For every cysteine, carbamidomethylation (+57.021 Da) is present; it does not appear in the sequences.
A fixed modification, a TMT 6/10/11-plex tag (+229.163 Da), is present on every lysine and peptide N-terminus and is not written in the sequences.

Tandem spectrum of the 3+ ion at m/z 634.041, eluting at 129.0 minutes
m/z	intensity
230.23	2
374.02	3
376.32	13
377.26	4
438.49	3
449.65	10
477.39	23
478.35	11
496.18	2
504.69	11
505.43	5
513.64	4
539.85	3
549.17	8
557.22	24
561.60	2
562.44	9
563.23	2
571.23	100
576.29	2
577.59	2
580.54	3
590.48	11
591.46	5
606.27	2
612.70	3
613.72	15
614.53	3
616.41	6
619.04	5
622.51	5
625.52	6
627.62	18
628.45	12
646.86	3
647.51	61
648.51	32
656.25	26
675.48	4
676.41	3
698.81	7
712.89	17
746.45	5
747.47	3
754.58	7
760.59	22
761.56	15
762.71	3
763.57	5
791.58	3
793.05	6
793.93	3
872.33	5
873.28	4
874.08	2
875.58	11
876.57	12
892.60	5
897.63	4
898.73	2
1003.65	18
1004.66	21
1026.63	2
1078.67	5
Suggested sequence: AFNLAEQHLGLTK
Est. probability: 99%
Modified residues: only the fixed ones
Theoretical neutral mass: 1899.0984 Da
Cleavages seen: 10 of 12
Protein match: Spectrin beta chain, non-erythrocytic 1 (SPTBN1, Q01082)
Organism: Homo sapiens
Observed mass: 1899.101 Da
Peptide ends: one end was not made by the enzyme
Stretches of unproven order: A1-N3
Matched peaks: 376.32: y1; 377.26: y1 isotope; 438.49: b6²⁺; 449.65: y6²⁺; 477.39: y2; 562.44: b3; 571.23: b8²⁺; 590.48: y3; 591.46: y3 isotope; 613.72: y9²⁺; 627.62: b9²⁺; 647.51: y4; 648.51: y4 isotope; 656.25: b10²⁺; 675.48: b4; 712.89: b11²⁺; 746.45: b5; 760.59: y5; 875.58: b6; 897.63: y6; 898.73: y6 isotope; 1003.65: b7

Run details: Species sampled: Homo sapiens. Conditions of this sample: run type: fraction series; strain: Jurkat; material: cells; health: T-cell acute lymphoblastic leukemia cell line; time: 4 hours; tmt channels: vehicle (DMSO) x3, ALV1 1 µM, ALV2 1 µM; fraction: 20. Enzyme: trypsin. Acquisition: CID on Orbitrap Fusion Lumos. Fragments were measured at unit resolution, so match them within 0.5 m/z.